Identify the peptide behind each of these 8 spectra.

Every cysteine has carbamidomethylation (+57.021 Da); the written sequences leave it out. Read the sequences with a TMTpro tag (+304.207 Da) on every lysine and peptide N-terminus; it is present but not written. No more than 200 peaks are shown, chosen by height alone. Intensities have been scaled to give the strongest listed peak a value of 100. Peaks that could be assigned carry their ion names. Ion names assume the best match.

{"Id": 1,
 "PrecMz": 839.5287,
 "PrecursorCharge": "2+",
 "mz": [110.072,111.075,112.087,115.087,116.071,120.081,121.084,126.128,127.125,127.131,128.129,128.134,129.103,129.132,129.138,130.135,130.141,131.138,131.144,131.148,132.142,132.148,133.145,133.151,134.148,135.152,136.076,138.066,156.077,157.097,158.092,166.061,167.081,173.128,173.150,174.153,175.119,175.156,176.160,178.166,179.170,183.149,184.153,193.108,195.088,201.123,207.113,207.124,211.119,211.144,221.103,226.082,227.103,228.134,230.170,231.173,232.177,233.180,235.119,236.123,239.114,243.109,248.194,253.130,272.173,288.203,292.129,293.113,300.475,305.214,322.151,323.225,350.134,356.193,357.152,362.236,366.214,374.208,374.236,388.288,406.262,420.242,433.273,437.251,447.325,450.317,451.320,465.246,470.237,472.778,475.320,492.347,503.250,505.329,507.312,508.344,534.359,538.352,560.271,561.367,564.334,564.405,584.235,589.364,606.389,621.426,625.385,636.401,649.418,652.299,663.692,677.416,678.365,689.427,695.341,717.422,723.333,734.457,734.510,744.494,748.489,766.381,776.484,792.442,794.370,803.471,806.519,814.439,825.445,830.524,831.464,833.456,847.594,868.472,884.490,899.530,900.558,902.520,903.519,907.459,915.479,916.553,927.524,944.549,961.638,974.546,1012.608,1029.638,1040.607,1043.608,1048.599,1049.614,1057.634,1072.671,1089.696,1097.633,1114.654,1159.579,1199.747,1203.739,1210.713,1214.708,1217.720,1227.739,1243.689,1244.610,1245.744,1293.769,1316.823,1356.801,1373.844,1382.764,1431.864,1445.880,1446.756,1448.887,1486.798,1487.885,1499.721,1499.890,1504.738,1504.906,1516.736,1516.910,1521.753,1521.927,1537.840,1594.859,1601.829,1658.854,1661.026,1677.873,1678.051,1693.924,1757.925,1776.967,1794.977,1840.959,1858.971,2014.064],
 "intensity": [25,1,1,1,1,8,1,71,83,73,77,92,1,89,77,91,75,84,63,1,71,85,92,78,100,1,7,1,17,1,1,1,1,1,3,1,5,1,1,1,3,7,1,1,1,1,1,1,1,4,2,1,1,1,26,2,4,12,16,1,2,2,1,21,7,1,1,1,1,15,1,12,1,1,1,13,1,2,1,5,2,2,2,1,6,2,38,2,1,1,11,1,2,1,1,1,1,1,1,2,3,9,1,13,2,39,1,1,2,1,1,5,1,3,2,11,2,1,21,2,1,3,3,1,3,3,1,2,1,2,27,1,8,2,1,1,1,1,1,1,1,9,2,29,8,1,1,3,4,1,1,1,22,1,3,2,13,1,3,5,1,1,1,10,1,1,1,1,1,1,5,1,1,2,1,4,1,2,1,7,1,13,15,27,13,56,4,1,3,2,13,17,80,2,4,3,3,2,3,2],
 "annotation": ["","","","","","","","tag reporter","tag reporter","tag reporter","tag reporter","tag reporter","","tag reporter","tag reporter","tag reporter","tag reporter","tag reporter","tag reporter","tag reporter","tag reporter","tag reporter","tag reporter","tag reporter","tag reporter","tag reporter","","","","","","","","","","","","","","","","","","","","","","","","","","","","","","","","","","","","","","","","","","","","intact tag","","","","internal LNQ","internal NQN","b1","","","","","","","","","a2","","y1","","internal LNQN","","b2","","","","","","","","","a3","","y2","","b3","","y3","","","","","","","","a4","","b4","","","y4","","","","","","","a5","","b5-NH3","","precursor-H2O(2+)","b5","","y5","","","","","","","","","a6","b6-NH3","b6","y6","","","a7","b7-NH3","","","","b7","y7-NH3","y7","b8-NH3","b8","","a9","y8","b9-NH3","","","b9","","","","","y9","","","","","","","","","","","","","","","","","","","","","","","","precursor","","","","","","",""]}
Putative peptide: GLNQNLLGLK
Match probability: 0.99
Bonds covered: 9 of 9
Taxon: Python bivittatus

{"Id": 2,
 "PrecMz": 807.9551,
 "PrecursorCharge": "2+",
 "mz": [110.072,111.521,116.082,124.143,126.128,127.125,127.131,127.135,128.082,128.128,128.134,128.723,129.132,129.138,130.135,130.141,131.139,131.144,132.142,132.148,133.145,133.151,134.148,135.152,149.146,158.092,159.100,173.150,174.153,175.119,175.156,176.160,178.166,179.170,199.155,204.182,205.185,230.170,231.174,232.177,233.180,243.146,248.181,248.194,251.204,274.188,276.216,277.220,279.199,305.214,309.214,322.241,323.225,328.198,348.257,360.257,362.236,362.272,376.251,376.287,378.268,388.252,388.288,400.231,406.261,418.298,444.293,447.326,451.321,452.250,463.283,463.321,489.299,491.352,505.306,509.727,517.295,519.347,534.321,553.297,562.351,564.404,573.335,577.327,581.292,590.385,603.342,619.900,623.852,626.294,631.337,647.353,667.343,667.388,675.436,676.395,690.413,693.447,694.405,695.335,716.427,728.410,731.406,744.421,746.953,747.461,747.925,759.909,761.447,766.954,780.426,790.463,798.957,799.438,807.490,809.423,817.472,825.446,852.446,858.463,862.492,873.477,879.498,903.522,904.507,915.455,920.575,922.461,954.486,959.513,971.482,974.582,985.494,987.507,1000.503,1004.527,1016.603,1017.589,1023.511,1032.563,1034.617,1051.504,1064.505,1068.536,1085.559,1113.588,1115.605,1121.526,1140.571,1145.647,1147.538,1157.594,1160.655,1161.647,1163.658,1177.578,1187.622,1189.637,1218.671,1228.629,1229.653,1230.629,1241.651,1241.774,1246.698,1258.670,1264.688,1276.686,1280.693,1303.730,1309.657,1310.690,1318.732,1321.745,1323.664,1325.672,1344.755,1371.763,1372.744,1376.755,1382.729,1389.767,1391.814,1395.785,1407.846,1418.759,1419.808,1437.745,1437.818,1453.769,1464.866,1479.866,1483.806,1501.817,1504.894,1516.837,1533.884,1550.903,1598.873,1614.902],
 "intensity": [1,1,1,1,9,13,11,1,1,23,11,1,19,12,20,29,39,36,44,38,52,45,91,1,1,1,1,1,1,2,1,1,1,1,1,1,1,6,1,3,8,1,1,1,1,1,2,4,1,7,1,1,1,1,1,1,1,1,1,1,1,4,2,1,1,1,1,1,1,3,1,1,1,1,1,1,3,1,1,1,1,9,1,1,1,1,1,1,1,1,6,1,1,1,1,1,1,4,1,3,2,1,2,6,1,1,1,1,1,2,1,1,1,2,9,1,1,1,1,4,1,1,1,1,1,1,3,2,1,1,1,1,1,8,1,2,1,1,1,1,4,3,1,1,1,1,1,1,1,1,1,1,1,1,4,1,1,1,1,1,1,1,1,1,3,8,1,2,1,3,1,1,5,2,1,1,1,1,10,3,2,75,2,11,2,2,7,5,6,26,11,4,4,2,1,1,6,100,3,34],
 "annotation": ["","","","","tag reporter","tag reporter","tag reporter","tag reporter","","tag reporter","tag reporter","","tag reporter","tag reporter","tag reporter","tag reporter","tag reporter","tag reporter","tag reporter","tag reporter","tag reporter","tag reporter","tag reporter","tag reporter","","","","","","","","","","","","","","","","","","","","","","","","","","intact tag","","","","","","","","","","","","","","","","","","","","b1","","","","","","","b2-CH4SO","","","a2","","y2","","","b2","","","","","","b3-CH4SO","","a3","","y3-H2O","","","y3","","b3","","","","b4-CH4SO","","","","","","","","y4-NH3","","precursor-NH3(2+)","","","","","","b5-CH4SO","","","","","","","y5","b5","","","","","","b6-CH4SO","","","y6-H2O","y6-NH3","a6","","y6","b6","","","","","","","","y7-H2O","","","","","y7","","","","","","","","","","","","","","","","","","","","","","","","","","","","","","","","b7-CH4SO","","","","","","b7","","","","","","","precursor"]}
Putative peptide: M[Oxidation]ENINEKI
Match probability: 0.90
Bonds covered: 6 of 7
Taxon: Python bivittatus

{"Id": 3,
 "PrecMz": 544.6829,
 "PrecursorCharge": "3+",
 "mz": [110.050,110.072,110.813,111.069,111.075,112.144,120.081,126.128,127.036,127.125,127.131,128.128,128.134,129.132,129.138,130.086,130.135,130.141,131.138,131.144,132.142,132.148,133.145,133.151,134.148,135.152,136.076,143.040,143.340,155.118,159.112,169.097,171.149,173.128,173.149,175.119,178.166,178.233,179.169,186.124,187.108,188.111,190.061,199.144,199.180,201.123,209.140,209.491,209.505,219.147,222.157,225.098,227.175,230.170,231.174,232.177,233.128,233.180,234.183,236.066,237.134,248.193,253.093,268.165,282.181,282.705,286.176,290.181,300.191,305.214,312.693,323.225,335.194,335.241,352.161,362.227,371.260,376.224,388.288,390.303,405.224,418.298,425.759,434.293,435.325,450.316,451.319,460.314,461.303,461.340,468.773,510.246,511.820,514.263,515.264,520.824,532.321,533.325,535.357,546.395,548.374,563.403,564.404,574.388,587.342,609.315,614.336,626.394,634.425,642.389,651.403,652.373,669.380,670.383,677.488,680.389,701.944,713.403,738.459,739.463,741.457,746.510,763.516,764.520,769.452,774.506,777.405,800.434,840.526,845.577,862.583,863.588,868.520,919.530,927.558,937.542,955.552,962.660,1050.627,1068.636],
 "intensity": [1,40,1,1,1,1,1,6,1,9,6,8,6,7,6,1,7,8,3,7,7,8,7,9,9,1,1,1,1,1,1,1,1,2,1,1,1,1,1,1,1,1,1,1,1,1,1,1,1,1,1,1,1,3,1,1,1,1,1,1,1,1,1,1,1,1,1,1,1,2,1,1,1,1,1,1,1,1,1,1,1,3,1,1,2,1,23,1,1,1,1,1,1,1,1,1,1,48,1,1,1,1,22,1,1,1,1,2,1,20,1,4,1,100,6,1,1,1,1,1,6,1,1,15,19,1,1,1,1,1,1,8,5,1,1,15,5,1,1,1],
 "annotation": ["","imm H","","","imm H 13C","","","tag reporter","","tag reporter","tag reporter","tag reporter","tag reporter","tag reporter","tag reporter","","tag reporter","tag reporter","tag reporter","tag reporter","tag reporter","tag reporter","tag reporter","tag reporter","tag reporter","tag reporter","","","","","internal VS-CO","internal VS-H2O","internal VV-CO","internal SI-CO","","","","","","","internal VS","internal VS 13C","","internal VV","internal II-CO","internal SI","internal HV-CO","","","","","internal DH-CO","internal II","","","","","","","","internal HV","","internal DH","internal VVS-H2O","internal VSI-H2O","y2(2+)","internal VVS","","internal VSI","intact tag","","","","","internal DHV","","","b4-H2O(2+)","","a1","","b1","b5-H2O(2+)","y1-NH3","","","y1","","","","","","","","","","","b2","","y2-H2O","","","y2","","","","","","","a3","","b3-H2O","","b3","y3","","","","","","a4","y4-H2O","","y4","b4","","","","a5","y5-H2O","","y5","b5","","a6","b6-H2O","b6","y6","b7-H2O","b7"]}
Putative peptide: LDHVVSIIK
Match probability: 0.99
Bonds covered: 8 of 8
Taxon: Python bivittatus

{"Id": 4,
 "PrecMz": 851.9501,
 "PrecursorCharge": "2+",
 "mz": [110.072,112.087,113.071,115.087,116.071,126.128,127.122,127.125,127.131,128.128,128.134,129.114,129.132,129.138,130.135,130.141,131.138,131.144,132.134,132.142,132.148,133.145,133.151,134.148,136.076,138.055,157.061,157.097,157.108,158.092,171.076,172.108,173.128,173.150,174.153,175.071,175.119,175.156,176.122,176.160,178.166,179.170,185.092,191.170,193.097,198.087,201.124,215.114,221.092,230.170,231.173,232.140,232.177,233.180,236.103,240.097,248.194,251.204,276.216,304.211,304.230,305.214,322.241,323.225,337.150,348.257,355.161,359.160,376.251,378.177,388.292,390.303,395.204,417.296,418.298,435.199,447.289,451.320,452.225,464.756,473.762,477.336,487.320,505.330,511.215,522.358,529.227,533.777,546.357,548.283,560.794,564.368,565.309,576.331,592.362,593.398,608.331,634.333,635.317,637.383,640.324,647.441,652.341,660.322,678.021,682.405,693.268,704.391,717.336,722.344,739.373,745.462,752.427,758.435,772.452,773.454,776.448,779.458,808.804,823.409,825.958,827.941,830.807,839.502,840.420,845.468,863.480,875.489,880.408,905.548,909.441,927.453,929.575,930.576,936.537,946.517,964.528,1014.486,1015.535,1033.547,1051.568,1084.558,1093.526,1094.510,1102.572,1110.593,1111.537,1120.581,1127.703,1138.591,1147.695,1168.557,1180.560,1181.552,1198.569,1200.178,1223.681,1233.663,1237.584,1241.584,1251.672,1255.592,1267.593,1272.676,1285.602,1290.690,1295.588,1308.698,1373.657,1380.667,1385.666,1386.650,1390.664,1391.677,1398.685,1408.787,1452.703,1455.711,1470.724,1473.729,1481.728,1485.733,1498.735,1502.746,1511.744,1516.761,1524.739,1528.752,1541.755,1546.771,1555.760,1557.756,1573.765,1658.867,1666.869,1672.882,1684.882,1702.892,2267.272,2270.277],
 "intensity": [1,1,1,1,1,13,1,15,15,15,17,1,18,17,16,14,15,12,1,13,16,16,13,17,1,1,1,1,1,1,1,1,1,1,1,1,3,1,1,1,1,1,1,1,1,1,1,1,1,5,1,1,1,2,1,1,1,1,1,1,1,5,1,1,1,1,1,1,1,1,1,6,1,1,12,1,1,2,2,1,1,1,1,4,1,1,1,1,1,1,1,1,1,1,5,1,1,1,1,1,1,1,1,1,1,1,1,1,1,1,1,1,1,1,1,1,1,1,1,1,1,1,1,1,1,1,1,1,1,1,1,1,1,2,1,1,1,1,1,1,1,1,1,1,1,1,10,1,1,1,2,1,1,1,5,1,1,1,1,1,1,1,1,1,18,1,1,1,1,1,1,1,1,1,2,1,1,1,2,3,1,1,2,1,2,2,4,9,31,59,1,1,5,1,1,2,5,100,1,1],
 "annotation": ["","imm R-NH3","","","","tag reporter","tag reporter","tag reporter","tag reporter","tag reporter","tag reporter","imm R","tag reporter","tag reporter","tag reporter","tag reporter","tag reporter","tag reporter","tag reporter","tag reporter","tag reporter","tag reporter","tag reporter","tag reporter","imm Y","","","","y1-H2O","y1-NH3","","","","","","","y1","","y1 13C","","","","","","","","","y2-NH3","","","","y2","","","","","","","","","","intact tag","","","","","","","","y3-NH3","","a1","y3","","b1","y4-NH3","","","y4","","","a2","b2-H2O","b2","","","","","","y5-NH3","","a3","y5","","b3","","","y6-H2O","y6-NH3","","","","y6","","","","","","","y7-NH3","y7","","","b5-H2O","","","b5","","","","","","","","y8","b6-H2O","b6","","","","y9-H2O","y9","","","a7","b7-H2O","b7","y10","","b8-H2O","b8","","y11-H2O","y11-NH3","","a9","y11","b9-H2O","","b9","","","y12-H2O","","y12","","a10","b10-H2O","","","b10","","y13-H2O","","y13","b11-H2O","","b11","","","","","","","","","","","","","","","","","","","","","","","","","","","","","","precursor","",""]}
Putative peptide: ISSPSSTSSLGYGR
Match probability: 0.99
Bonds covered: 13 of 13
Taxon: Python bivittatus

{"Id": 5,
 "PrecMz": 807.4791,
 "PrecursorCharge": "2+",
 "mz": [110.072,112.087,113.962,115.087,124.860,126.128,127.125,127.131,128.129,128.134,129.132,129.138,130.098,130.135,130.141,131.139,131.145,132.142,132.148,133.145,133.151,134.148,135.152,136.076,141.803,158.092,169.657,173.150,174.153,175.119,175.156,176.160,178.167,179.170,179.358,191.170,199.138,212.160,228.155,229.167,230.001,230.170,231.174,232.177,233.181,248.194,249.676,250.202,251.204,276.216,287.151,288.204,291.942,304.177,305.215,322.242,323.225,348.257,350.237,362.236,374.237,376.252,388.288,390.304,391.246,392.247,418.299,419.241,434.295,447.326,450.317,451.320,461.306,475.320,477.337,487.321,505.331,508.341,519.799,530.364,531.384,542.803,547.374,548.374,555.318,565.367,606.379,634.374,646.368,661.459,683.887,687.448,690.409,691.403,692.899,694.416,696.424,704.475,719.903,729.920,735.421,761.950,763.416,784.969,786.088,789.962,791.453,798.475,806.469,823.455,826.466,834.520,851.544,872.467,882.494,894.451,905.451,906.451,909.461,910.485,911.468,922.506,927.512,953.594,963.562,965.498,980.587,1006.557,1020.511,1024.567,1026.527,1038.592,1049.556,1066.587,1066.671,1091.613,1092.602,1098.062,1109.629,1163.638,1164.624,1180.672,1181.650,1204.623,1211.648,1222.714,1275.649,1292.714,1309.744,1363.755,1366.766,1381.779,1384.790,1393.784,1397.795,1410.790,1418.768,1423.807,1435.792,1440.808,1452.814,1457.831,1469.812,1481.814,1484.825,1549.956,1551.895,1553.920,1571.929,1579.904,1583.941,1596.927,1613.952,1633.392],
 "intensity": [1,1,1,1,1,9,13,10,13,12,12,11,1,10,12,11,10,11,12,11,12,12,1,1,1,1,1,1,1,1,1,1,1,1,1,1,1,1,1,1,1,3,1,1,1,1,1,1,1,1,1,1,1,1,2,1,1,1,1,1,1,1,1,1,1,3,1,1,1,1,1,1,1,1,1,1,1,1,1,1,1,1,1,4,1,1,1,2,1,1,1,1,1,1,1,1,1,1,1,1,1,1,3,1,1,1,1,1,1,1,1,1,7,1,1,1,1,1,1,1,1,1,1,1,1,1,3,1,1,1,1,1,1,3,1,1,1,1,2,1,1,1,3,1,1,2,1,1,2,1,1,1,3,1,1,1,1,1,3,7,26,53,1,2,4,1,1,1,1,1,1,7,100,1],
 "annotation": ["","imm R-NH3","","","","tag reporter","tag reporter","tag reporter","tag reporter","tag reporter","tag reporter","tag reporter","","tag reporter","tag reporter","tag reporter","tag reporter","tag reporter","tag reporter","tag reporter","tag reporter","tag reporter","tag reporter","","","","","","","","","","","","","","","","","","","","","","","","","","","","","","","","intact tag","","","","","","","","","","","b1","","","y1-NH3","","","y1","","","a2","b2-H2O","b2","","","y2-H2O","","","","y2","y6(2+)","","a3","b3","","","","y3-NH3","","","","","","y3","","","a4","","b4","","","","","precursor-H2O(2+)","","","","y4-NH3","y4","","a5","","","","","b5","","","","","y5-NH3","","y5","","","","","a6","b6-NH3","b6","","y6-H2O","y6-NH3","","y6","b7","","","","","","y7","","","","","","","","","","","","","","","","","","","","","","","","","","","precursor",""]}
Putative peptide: SIEEFRPK
Match probability: 0.90
Bonds covered: 7 of 7
Taxon: Python bivittatus

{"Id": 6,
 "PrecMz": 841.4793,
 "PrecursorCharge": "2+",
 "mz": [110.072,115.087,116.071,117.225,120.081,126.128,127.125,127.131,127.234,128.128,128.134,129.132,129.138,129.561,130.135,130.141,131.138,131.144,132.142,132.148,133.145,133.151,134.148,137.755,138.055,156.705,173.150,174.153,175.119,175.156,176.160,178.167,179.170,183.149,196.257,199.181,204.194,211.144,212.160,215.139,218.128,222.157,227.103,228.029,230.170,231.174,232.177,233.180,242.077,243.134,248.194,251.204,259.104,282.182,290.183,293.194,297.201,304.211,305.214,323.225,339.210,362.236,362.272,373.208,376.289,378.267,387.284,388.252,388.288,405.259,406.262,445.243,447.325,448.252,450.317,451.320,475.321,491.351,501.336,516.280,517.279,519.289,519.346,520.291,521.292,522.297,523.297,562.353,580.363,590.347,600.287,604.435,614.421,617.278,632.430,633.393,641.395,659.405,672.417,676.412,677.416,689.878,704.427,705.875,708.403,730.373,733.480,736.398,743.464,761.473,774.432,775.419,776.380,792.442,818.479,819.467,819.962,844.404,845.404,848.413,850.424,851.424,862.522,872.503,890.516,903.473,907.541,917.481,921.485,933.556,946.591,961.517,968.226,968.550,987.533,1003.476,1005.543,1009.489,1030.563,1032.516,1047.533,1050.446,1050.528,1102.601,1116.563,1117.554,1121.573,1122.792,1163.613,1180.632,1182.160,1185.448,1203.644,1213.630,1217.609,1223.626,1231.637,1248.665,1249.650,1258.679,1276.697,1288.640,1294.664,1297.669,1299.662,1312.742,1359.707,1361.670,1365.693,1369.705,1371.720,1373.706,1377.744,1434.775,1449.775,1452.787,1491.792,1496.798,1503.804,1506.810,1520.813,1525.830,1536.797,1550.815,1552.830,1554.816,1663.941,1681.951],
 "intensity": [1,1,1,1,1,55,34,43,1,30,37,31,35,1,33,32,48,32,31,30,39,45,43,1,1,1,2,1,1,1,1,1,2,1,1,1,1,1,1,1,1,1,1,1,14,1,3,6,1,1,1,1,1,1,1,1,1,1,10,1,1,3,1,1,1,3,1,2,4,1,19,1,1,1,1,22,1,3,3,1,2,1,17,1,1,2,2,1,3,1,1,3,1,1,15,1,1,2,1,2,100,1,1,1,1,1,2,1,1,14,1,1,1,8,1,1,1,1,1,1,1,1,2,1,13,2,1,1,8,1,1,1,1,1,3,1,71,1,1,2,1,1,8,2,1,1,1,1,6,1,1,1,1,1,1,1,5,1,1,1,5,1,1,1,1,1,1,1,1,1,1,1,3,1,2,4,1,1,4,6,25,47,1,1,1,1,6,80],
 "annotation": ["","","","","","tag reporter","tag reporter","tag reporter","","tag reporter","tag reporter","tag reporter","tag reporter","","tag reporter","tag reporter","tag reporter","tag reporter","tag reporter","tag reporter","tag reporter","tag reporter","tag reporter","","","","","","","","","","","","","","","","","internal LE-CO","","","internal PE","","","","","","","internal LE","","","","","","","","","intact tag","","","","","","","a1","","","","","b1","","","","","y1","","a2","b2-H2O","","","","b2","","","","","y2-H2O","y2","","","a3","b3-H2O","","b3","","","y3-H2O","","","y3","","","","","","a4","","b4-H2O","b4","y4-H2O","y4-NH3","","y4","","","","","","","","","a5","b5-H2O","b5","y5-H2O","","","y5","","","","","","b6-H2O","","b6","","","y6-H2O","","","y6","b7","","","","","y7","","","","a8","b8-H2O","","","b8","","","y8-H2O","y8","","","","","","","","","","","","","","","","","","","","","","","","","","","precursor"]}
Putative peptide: TLLEEDPEK
Match probability: 0.99
Bonds covered: 8 of 8
Taxon: Python bivittatus

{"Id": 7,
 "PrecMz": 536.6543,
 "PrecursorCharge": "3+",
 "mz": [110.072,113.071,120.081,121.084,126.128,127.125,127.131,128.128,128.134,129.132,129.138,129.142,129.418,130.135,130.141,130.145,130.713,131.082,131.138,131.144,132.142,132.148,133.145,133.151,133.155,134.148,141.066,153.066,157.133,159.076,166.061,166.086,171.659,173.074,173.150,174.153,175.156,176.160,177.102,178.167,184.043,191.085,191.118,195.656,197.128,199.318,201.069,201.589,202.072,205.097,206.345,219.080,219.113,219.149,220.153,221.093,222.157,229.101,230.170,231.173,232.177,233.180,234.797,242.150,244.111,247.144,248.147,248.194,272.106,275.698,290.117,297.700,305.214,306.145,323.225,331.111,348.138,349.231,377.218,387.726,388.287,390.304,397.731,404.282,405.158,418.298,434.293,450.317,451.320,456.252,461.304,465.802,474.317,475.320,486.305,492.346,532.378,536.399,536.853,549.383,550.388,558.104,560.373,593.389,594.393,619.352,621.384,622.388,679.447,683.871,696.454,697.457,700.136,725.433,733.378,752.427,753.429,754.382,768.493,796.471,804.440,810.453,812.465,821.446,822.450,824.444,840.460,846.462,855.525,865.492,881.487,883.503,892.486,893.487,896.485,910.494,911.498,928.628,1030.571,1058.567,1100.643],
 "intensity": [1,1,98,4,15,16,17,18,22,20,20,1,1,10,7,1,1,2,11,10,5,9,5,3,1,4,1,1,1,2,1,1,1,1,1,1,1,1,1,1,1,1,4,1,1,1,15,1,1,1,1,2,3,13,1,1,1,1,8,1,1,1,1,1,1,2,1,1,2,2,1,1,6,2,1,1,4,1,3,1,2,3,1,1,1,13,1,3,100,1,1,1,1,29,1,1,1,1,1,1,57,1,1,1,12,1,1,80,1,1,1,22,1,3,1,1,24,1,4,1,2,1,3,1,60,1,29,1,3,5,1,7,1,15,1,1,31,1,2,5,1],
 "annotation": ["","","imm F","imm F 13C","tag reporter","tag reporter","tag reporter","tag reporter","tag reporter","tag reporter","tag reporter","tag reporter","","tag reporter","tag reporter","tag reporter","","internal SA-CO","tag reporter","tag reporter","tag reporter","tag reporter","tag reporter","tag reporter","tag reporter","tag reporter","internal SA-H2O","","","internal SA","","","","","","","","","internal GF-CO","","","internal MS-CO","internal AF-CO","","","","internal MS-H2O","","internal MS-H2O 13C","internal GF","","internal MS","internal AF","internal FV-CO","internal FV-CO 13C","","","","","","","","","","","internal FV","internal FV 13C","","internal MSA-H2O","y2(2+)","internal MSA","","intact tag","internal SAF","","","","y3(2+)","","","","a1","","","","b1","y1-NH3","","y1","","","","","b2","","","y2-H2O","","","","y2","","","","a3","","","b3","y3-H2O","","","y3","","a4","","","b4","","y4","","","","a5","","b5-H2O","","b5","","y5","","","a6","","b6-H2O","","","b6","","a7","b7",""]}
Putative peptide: LGFMSAFVK
Match probability: 0.99
Bonds covered: 8 of 8
Taxon: Python bivittatus

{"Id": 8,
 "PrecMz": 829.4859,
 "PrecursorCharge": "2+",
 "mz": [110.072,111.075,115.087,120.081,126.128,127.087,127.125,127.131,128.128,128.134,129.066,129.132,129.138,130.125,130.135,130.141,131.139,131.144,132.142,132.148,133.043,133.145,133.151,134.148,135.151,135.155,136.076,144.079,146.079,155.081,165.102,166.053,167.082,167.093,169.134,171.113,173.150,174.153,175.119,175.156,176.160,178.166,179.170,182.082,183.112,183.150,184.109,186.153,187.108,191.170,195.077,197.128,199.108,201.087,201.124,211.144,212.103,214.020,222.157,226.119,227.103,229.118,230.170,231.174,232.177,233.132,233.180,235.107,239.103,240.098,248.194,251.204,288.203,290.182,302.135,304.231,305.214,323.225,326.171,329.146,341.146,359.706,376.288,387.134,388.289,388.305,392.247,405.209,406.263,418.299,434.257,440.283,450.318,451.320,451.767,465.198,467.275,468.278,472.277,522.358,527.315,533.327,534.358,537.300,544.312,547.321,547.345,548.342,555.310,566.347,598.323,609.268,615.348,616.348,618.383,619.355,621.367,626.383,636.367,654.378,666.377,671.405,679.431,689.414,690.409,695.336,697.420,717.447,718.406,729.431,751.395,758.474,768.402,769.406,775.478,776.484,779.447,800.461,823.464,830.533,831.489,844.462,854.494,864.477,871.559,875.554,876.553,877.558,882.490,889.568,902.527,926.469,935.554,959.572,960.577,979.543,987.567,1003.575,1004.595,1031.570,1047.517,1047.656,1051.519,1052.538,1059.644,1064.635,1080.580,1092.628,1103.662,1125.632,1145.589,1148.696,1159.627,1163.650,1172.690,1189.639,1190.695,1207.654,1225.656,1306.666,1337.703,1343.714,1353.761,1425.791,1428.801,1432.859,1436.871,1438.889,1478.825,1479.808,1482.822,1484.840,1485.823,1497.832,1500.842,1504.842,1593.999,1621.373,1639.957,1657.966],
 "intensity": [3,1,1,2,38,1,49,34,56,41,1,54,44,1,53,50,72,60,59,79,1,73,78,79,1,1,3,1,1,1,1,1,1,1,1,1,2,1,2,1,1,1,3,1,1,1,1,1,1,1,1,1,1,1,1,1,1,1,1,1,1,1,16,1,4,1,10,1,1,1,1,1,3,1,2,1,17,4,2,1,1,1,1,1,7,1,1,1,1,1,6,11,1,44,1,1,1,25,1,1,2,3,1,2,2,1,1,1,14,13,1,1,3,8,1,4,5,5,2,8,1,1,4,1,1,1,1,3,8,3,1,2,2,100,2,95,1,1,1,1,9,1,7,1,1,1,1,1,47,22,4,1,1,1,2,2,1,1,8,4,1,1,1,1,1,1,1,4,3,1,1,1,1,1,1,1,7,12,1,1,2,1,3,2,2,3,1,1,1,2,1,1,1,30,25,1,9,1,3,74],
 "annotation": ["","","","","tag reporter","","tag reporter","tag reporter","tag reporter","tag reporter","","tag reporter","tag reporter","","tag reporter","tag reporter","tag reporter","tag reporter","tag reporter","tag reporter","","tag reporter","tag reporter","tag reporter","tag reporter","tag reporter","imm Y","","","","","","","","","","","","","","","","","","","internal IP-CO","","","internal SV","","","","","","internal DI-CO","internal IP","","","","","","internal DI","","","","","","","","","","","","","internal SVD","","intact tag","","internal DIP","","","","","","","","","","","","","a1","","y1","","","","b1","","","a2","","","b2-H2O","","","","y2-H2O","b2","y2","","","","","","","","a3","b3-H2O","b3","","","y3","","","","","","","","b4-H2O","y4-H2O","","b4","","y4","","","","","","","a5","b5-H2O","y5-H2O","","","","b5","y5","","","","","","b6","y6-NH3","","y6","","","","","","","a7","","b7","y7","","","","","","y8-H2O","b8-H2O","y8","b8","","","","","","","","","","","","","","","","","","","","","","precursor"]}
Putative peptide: YSVDIPLDK
Match probability: 0.99
Bonds covered: 8 of 8
Taxon: Python bivittatus

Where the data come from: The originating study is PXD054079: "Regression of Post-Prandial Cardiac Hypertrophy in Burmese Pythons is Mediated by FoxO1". This one is from Python bivittatus. Digest: trypsin. The spectra were recorded on Q Exactive HF-X. Charge deconvolution was applied to those fragments whose charge was readable.